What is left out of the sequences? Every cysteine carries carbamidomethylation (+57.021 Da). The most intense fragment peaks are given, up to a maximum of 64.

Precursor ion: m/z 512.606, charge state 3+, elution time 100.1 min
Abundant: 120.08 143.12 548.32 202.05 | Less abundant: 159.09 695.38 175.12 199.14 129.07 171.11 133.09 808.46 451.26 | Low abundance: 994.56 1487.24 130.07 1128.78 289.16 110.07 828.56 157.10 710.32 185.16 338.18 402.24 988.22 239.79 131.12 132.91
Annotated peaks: 120.08 = imm F; 143.12 = a2; 159.09 = imm W; 171.11 = b2; 175.12 = y1; 338.18 = y2; 451.26 = y3; 548.32 = y4; 695.38 = y5; 710.32 = b7-H2O; 808.46 = y6; 994.56 = y7
Peptide: GIADGQWLFPIYR, 0.99
Intensity explained: 65%

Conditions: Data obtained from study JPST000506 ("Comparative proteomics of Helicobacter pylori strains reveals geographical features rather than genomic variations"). Sample details: organism: Helicobacter pylori. Proteins were subjected to digestion with trypsin.